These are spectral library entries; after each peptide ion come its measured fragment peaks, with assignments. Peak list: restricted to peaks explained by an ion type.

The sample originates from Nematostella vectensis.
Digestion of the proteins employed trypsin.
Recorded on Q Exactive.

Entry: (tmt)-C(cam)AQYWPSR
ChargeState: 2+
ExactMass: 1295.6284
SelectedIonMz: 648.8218
masses: [112.09, 136.08, 158.09, 159.09, 175.12, 185.09, 230.17, 245.12, 342.18, 359.20, 362.20, 390.20, 461.24, 545.28, 561.30, 589.29, 639.81, 724.36, 752.36, 907.44, 910.44, 938.43]
heights: [150, 363, 170, 683, 906, 130, 999, 104, 513, 341, 189, 226, 150, 124, 139, 772, 168, 278, 910, 225, 250, 334]
ann: ["imm R-NH3", "imm Y", "y1-NH3", "imm W", "y1", "int. PS", "intact tag", "y2-NH3", "y3-NH3", "y3", "a1", "b1", "b2", "y4", "a3", "b3", "prec-H2O^2", "a4", "b4", "y7", "a5", "b5"]
P(correct): 99%